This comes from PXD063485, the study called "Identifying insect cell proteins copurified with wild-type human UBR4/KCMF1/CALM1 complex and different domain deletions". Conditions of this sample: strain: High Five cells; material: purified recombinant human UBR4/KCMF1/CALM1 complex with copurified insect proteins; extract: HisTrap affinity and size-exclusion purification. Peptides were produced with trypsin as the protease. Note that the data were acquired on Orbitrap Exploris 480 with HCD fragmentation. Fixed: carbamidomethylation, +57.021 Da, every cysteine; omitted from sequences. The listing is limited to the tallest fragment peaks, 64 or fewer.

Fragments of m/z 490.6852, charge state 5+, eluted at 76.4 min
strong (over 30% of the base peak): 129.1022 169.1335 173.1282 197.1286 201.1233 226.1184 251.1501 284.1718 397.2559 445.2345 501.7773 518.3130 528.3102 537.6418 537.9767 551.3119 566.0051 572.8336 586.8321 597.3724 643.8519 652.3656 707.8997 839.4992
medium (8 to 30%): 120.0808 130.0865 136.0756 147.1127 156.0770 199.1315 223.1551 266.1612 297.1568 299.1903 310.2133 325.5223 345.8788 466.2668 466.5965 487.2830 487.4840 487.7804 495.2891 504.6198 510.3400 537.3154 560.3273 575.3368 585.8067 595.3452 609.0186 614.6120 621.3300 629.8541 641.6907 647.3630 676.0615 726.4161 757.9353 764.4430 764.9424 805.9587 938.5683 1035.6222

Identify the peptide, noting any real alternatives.
1. ADRVYRQLVANKPVLESLLHK | 0.99

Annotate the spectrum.
129.1022 = y1-18 | 130.0865 = y1-17 | 136.0756 = imm. Y | 147.1127 = y1 | 169.1335 = internal PV-28 | 173.1282 = internal SL-28 | 197.1286 = internal PV | 199.1315 = y3(2+) | 201.1233 = internal SL | 223.1551 = internal LH-28 | 251.1501 = internal LH | 266.1612 = y2-18 | 284.1718 = y2 | 297.1568 = b7(3+) | 299.1903 = y5(2+) | 310.2133 = internal PVL | 345.8788 = y9(3+) | 397.2559 = y3 | 445.2345 = b7(2+) | 487.2830 = precursor-17(5+) | 487.4840 = precursor-17(5+)+i | 501.7773 = b8(2+) | 504.6198 = b13(3+) | 510.3400 = y4 | 518.3130 = y9(2+) | 537.6418 = b14(3+) | 537.9767 = b14(3+)+i | 551.3119 = b9(2+) | 575.3368 = b15(3+) | 586.8321 = b10(2+) | 597.3724 = y5 | 643.8519 = b11(2+) | 647.3630 = b17(3+) | 707.8997 = b12(2+) | 726.4161 = y6 | 805.9587 = b14(2+) | 839.4992 = y7 | 938.5683 = y8 | 1035.6222 = y9

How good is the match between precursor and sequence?
Calculated m/z 490.6866 implies an error of -2.8 ppm.

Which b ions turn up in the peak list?
b7, b8, b9, b10, b11, b12, b13, b14, b15 and b17.

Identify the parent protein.
Protein purity of essence (LOC113494523, A0A7E5VK81), residues 3773 to 3793.